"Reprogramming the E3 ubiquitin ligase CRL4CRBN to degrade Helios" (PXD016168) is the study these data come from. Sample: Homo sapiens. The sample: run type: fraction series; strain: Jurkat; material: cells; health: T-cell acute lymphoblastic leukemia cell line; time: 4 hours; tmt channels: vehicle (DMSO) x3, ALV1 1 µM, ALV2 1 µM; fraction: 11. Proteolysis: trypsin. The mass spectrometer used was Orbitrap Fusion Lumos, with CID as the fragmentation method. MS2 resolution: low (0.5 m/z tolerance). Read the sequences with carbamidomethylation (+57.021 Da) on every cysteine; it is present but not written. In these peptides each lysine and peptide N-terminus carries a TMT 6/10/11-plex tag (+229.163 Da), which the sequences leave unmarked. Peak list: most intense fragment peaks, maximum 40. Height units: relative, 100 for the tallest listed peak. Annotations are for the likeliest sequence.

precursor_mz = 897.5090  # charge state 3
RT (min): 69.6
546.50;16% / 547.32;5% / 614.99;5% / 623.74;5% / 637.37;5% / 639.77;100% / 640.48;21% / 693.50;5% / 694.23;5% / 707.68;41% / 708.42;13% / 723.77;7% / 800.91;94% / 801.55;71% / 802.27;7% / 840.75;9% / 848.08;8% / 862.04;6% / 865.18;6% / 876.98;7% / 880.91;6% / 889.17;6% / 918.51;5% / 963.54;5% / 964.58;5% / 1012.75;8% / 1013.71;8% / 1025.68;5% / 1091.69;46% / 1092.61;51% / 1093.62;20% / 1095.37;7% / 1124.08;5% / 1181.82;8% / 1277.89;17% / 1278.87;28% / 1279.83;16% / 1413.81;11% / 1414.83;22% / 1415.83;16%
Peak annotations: 546.50 (b9 2+), 623.74 (b11 2+), 637.37 (b4), 639.77 (y10 2+), 707.68 (b13 2+), 723.77 (y12 2+), 800.91 (y14 2+), 963.54 (b8), 1012.75 (y7), 1091.69 (b9), 1277.89 (y10), 1413.81 (b13)
Peptide call: AHQAPSAAQPGPAPPAPAQLVQK
Estimated confidence: probable
Alternative assignments: none
Modifications: only the fixed ones | Molecular formula: C115[13C]8H198N32[15N]2O33 | Calculated mass: 2689.5070 Da | Mass error: -0.7 ppm | Matched intensity: 49% | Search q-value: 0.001 | Source protein: Necdin (NDN, Q99608) | Organism: Homo sapiens | Order taken from the database: A1-A4, P5-A8, P10-G11, P12-A13, P14-A16, P17-K23